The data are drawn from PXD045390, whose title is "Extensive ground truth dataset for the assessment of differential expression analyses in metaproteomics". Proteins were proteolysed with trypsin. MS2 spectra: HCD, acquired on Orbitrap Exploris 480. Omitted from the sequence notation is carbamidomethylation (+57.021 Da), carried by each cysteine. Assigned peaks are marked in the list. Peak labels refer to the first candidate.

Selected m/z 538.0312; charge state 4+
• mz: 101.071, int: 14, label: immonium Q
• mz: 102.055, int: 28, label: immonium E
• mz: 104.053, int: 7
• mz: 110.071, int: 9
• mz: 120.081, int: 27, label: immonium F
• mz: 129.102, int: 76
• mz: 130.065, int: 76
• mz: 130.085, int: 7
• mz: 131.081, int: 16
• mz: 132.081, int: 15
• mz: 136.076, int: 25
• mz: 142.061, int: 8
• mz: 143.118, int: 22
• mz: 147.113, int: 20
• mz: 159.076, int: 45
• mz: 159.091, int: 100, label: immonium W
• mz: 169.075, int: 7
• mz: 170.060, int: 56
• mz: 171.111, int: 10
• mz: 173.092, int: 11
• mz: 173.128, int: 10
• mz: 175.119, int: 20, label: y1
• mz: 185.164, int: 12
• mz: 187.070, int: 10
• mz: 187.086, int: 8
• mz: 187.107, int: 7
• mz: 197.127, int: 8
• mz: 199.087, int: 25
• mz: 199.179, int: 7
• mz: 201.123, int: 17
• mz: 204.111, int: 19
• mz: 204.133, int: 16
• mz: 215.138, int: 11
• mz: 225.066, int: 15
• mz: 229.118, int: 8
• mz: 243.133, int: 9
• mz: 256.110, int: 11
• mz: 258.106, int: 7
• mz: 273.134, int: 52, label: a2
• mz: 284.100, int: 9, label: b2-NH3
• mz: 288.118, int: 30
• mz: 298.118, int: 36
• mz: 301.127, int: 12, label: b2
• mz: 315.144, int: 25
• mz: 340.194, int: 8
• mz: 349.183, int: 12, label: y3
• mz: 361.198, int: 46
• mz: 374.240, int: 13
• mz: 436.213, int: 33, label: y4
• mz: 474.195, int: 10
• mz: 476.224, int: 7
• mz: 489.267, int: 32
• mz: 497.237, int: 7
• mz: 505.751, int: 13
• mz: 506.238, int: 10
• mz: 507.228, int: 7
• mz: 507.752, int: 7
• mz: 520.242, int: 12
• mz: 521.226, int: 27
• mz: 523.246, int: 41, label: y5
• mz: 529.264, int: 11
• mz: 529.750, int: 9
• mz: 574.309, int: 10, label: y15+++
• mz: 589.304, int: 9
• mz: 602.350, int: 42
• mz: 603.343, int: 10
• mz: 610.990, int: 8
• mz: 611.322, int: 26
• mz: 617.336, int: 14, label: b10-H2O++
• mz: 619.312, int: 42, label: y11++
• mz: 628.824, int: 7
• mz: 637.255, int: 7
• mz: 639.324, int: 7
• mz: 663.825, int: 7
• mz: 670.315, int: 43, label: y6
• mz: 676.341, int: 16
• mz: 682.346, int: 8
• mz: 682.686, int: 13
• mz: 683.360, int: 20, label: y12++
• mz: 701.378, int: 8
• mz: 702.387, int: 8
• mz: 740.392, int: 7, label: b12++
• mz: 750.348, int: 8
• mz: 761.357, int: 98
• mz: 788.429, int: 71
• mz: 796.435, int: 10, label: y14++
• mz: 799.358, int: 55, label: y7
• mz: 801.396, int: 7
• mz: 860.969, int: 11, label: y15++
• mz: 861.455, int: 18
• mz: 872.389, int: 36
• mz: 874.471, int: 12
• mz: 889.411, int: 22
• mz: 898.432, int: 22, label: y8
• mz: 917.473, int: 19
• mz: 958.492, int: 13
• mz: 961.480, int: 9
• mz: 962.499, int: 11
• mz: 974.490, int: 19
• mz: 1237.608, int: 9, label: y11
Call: NWQELIKPNKVEFSSSSR (prob. 99%)
Elemental formula: C95H149N27O30; Calculated monoisotopic mass: 2148.0964 Da; Mass error: -0.3 ppm; Bonds covered: 12 of 17; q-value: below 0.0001; Precursor neutral mass: 2148.096 Da
Probably co-isolated: TGEWIDGIGK, 2+, precursor 538.28. Ions: y1 = 147.113, b2 = 159.076, y2 = 204.133, b3 = 288.118, y4 = 374.240, b4 = 474.195, y5 = 489.267, y6 = 602.350, y7 = 788.429, y8 = 917.473, y9 = 974.490